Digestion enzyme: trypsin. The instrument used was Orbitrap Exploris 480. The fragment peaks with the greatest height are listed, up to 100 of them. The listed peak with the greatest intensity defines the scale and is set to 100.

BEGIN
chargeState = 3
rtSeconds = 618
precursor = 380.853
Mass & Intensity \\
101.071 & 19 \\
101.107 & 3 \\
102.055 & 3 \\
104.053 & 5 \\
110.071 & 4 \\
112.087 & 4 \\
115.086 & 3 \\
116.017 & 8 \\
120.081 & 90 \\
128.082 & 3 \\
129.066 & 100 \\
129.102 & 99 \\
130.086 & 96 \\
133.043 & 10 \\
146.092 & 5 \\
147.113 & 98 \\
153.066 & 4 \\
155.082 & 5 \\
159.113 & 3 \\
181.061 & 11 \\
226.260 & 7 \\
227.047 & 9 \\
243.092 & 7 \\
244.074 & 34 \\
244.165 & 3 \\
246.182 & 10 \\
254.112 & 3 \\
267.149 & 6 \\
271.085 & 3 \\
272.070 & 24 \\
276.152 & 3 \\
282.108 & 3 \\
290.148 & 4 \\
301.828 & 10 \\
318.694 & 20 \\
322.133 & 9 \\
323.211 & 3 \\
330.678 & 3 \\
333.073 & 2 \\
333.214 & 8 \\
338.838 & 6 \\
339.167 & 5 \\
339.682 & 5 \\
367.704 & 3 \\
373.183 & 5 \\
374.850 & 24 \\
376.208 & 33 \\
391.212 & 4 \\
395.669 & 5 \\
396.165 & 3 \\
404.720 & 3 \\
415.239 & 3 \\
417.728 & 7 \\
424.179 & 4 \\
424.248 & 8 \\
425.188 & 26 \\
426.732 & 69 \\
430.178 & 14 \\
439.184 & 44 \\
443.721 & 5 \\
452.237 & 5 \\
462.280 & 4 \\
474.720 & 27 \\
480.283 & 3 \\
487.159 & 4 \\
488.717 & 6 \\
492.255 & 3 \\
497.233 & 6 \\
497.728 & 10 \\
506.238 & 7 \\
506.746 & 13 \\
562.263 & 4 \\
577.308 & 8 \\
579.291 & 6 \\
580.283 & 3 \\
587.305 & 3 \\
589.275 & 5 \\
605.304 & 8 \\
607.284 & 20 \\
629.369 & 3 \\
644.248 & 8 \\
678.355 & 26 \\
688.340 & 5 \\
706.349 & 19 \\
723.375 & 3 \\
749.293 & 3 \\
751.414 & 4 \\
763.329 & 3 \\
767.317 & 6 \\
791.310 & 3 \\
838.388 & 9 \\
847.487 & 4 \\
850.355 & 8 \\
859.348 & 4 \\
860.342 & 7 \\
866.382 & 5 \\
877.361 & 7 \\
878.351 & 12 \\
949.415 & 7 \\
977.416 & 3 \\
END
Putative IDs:
1. QC[+57.0215]TDRFSVK	0.99
Modifications: carbamidomethylation on C2; Calculated monoisotopic mass: 1139.5393 Da; Intensity explained: 59%; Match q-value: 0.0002; Measured neutral mass: 1139.537 Da; Order not fixed by the main ion series: none
Peak identities: 101.071 a1; 101.107 imm K; 112.087 imm R-NH3; 120.081 imm F; 129.102 y1-H2O; 130.086 y1-NH3; 133.043 imm C(cam); 147.113 y1; 246.182 y2; 271.085 b2-H2O; 272.070 b2-NH3; 318.694 y5++; 322.133 b5-H2O++; 333.214 y3; 373.183 int. TDR; 374.850 precursor-H2O+++; 376.208 y6++; 391.212 int. RFS; 395.669 b6-H2O++; 396.165 b6-NH3++; 417.728 y7-H2O++; 426.732 y7++; 439.184 b7-H2O++; 480.283 y4; 487.159 b4-H2O; 488.717 b8-H2O++; 497.728 b8++; 506.238 int. DRFS; 506.746 y8++; 644.248 b5-NH3; 751.414 y6; 791.310 b6-NH3; 877.361 b7-H2O; 878.351 b7-NH3; 977.416 b8-NH3